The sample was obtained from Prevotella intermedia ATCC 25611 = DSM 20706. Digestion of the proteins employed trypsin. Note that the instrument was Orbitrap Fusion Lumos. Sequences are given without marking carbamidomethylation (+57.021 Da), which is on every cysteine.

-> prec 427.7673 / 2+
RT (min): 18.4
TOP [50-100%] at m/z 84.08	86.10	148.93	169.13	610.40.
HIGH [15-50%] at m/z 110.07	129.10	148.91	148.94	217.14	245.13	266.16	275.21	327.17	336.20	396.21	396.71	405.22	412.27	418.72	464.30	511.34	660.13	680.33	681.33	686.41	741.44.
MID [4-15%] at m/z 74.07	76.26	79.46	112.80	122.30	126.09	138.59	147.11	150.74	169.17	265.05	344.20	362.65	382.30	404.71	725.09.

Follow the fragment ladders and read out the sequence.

The precursor m/z of 427.7673 at charge 2+ translates to a neutral mass of 853.520 Da.

y ladder (C-terminus first), start = water + proton (19.018):
y1 147.11: +128.09 = K
y2 275.21: +128.10 = K
y3 412.27: +137.06 = H
y4 511.34: +99.07 = V
y5 610.40: +99.06 = V
y6 741.44: +131.04 = M
The whole peptide (MH+) lies 113.09 above the last y ion, matching L/I

Here is the b series, read from the N-terminus and starting from a proton (1.007):
b2 245.13: +244.12 = maybe F + P, or L/I + M; order not shown
b3 344.20: +99.07 = V

The spectrum matches LMVVHKK, whose calculated mass is 853.521 Da. These steps cannot tell L from I.

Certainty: very strong, 99%
Assigned peaks: {"84.08": "immonium K-NH3", "86.10": "immonium L/I", "110.07": "immonium H", "129.10": "y(1)-H2O", "147.11": "y(1)", "217.14": "a(2)", "245.13": "b(2)", "275.21": "y(2)", "336.20": "internal-VVH", "344.20": "b(3)", "412.27": "y(3)", "464.30": "internal-VVHK", "511.34": "y(4)", "610.40": "y(5)", "741.44": "y(6)"}